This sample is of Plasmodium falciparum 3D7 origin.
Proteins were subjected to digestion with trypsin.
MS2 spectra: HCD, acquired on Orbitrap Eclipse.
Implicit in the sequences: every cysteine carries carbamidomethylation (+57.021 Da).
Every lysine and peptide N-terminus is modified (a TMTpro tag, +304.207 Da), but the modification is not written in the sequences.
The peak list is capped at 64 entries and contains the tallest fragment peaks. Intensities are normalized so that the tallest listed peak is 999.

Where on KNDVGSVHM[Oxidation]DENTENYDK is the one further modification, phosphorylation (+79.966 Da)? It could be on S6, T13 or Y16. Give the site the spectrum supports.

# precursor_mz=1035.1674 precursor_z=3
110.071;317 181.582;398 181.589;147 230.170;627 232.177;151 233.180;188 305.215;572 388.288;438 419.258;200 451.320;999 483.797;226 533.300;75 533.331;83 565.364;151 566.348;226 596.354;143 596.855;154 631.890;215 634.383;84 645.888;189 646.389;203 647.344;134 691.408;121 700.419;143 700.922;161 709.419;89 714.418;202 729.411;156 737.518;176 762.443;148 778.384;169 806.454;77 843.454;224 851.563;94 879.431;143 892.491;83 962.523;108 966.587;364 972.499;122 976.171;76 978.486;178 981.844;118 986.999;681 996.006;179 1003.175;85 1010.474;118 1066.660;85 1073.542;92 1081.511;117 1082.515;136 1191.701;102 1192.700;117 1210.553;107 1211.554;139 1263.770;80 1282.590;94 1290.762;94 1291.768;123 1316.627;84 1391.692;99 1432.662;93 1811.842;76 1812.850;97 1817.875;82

The site is S6: KNDVGS[Phospho]VHM[Oxidation]DENTENYDK. Supporting ion data: y6 at 1073.542 and y8 at 1316.627. Fit: S6, not T13. The signal assigned to y3 at 729.411, y4 at 843.454 and y5 at 972.499 is compatible with S6 and not with Y16.

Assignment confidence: firm, 99%
Explained peaks:
110.071	Imm-H
305.215	tag ion
451.320	y1
483.797	b3²⁺
533.331	b4²⁺
566.348	y2
596.354	b6-H3PO4²⁺
596.855	b6-H3PO4²⁺ M+1
645.888	b7-H3PO4²⁺
646.389	b7-H3PO4²⁺ M+1
714.418	b8-H3PO4²⁺
729.411	y3
737.518	b1
843.454	y4
851.563	b2
966.587	b3
972.499	y5
1073.542	y6
1191.701	b6-H3PO4
1192.700	b6-H3PO4 M+1
1290.762	b7-H3PO4
1291.768	b7-H3PO4 M+1
1316.627	y8